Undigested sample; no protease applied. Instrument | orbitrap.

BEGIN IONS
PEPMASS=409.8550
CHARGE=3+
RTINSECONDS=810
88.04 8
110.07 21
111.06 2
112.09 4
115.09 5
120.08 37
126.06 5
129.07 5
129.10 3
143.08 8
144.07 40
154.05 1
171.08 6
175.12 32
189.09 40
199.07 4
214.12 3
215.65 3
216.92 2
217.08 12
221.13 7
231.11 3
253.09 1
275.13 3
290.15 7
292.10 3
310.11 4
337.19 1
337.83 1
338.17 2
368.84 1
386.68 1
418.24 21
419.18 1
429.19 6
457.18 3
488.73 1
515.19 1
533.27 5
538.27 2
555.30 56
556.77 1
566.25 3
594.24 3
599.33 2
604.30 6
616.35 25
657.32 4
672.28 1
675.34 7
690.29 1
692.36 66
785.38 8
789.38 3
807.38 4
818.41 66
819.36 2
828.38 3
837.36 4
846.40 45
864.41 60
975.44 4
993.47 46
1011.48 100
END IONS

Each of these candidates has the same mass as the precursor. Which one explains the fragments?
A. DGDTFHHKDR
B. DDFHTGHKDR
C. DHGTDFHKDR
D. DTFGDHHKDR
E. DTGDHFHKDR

Option D. Compare the matched b and y ions: 6 for A, 6 for B, 7 for C, 10 for D and 7 for E.

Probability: 0.99
Fragment annotation: a1 (88.04) | imm(H) (110.07) | imm(R-NH3) (112.09) | imm(F) (120.08) | y1 (175.12) | a2 (189.09) | b2-H2O (199.07) | b2 (217.08) | int(DH) (253.09) | int(HH) (275.13) | y2 (290.15) | int(GDH) (310.11) | y8^3+ (337.83) | y5-NH3^2+ (338.17) | y3 (418.24) | int(FGDH) (457.18) | y4-NH3 (538.27) | y4 (555.30) | y9^2+ (556.77) | y5 (692.36) | y6-H2O (789.38) | y6 (807.38) | y7-H2O (846.40) | y7 (864.41) | y8-H2O (993.47) | y8 (1011.48)